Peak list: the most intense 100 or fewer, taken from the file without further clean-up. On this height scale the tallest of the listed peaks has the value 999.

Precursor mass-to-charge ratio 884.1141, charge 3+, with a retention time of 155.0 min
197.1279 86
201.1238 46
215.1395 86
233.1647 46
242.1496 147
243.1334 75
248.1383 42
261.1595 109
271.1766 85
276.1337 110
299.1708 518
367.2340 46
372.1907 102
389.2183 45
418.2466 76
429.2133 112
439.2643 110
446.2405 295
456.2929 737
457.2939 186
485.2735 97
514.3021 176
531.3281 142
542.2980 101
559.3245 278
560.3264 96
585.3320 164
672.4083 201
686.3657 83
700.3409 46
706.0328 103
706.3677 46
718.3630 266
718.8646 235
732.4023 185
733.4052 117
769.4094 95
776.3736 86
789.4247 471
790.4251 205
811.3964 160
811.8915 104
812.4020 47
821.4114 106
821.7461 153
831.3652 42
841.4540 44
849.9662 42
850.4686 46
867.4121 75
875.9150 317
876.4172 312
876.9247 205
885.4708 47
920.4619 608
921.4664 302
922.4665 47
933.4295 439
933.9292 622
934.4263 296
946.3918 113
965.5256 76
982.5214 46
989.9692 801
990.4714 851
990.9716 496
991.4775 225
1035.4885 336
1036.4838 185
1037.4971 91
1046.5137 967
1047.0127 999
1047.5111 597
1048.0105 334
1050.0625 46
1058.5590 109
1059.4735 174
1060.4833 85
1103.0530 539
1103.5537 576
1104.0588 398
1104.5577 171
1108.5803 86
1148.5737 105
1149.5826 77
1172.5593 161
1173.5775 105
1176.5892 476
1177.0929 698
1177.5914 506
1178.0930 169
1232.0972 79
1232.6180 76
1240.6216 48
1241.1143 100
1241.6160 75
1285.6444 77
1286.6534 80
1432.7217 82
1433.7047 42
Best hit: GLQFLILDEADRMLDMGFEPAIR
Posterior probability: 99%
Alternatives: nothing close
Modified residues: none
Chemical formula: C118H188N30O35S2
Theoretical neutral mass: 2649.3295 Da
Error: -3.4 ppm
Matched intensity: 86%
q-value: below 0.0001
Observed mass: 2649.320 Da
Residues whose order the peaks leave open: G1-L2, A10-D11, P20-R23
Peak assignments: 1047.0127: y18++ 13C; 1046.5137: y18++; 990.4714: y17++ 13C; 989.9692: y17++; 456.2929: y4; 1177.0929: y20++ 13C; 933.9292: y16++ 13C; 920.4619: y8; 1047.5111: y18++ 13C2; 1103.5537: y19++ 13C; 1103.0530: y19++; 299.1708: b3; 1177.5914: y20++ 13C2; 990.9716: y17++ 13C2; 1176.5892: y20++; 789.4247: y7; 933.4295: y16++; 1104.0588: y19++ 13C2; 1035.4885: y9; 1048.0105: y18++ 13C3; 875.9150: y15++; 876.4172: y15++ 13C; 921.4664: y8 13C; 934.4263: y16++ 13C2; 446.2405: b4; 559.3245: b5; 718.3630: y12++; 718.8646: y12++ 13C; 991.4775: y17++ 13C3; 876.9247: y15++ 13C2; 790.4251: y7 13C; 672.4083: b6; 457.2939: y4 13C; 1036.4838: y9 13C; 732.4023: y6; 1104.5577: y19++ 13C3; 1178.0930: y20++ 13C3; 585.3320: y5; 811.3964: y14++; 242.1496: int LQ; 531.3281: a5; 733.4052: y6 13C; 429.2133: b4-NH3; 439.2643: y4-NH3; 276.1337: int QF; 261.1595: int FL; 1148.5737: y10; 811.8915: y14++ 13C; 542.2980: b5-NH3; 1241.1143: y21++ 13C; 560.3264: b5 13C; 271.1766: a3; 686.3657: b12++; 1232.0972: y21-NH3++; 1149.5826: y10 13C; 418.2466: a4; 1241.6160: y21++ 13C2; 867.4121: y15-NH3++; 1240.6216: y21++; 922.4665: y8 13C2; 233.1647: int FL-CO; 389.2183: int LQF; 248.1383: int QF-CO

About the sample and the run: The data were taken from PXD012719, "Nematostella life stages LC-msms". The sample originates from Nematostella vectensis. Proteolysis: trypsin. Spectra were acquired by HCD fragmentation; the instrument was Q Exactive.